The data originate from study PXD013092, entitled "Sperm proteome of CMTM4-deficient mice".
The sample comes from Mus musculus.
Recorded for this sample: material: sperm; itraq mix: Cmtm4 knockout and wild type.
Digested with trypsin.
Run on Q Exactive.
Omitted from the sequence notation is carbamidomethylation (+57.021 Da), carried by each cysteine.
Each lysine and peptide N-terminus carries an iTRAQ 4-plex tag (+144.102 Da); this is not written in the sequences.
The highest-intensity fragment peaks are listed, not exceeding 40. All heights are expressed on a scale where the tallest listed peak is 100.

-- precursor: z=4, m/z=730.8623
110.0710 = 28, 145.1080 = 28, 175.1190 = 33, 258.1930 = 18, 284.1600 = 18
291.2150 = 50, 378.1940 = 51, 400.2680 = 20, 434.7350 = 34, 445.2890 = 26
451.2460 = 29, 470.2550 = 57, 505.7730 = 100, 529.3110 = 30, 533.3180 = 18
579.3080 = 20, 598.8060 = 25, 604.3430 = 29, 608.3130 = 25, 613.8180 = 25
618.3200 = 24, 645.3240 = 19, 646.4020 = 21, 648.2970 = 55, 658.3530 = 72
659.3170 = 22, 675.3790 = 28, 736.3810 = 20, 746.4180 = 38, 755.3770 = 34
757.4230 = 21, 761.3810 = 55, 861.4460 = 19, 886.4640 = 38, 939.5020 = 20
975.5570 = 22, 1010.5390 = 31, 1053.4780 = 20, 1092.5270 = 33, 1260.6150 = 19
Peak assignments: {"175.1190": "y1", "604.3430": "y5", "675.3790": "y6", "746.4180": "y7", "861.4460": "y8", "1092.5270": "y11", "1260.6150": "y13", "258.1930": "b1", "618.3200": "b5", "755.3770": "b6", "378.1940": "b6++", "434.7350": "b7++", "939.5020": "b8", "470.2550": "b8++", "1010.5390": "b9", "505.7730": "b9++", "579.3080": "b10++", "659.3170": "b11++", "658.3530": "y6-NH3", "110.0710": "imm(H)", "145.1080": "intact tag"}
Peptide: LSSGEHIAAFCLTEPASGSDAASIQTR
Estimated probability: 99%
Modifications: only the fixed ones
Elemental formula: C120[13C]3H198N35[15N]O44S
Calculated mass: 2919.4154 Da
Mass error: +1.6 ppm
Bonds covered: 15 of 26
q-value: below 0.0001
From protein: Complex I assembly factor ACAD9, mitochondrial (Acad9, Q8JZN5)
Location: 173-199
Residues whose order the peaks leave open: S2-E5, L12-E14, P15-A16, S17-S19, S23-T26